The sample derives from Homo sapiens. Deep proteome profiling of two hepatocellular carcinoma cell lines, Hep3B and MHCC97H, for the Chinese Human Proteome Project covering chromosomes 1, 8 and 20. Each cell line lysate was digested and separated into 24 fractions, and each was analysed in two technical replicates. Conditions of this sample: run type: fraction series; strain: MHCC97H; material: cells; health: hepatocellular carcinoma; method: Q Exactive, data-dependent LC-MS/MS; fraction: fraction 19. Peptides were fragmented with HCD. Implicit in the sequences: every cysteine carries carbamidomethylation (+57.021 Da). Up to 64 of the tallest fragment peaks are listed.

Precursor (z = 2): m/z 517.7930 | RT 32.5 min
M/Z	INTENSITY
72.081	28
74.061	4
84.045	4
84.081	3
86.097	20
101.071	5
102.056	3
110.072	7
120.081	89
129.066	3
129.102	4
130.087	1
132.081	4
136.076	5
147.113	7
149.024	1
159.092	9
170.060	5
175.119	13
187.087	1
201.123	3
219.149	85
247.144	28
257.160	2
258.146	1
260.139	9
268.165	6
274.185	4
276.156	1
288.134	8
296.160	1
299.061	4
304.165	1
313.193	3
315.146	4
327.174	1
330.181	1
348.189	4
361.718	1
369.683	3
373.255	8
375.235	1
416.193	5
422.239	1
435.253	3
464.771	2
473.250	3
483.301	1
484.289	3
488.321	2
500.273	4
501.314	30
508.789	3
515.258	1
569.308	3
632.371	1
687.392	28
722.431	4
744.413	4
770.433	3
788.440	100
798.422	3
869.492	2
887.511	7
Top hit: FVTWQVVR (0.99)
Theoretical neutral mass: 1033.5709 Da | Bonds covered: 7 of 7 | Organism: Homo sapiens
Ions assigned: 175.119 = y(1), 274.185 = y(2), 373.255 = y(3), 501.314 = y(4), 687.392 = y(5), 788.440 = y(6), 887.511 = y(7), 247.144 = b(2), 348.189 = b(3), 257.160 = y(2)-NH3, 483.301 = y(4)-H2O, 484.289 = y(4)-NH3, 770.433 = y(6)-H2O, 869.492 = y(7)-H2O, 435.253 = y(7)-H2O++, 330.181 = b(3)-H2O, 219.149 = a(2), 508.789 = p-H2O++, 201.123 = internal VT, 260.139 = internal TW-CO, 288.134 = internal TW, 315.146 = internal WQ, 416.193 = internal TWQ, 515.258 = internal VTWQ, 72.081 = immonium V, 74.061 = immonium T, 84.045 = immonium Q-NH3, 101.071 = immonium Q, 120.081 = immonium F, 159.092 = immonium W